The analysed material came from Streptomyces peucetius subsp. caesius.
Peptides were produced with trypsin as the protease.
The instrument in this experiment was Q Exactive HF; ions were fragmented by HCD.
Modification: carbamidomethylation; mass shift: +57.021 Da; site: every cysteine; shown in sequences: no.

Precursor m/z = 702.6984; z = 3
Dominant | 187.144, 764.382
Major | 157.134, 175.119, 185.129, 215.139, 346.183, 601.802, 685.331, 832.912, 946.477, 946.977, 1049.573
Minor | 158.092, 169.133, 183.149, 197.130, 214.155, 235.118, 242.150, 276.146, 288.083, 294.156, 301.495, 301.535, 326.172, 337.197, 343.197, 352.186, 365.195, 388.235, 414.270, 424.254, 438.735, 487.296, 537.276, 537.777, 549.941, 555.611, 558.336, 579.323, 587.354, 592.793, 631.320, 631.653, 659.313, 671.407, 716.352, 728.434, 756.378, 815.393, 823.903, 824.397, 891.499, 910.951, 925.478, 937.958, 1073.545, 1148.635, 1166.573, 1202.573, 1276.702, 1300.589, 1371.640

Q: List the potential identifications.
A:
#1 TIAGVHPIDEGAIEWEGRR	99%

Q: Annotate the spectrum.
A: y13(2+) (764.382) | a2 (187.144) | y1 (175.119) | y17(2+)+i (946.977) | b2 (215.139) | y17(2+) (946.477) | IA internal (185.129) | y10(2+) (601.802) | y14(2+) (832.912) | IA-CO internal (157.134) | AGVH internal (365.195) | y17(3+)+i (631.653) | y16(2+) (910.951) | y3 (388.235) | b4 (343.197) | IAG internal (242.150) | y14-NH3(2+) (824.397) | y17-NH3(2+) (937.958) | y11(2+) (659.313) | b6 (579.323) | y17(3+) (631.320) | HP internal (235.118) | b2-H2O (197.130) | y10 (1202.573) | y5(2+) (352.186) | GVH internal (294.156) | b5-H2O (424.254) | y1-NH3 (158.092) | y6-NH3 (815.393) | y10-H2O(2+) (592.793) | y9 (1073.545) | PID internal (326.172) | y14-H2O(2+) (823.903) | y9(2+) (537.276) | y11-NH3 (1300.589)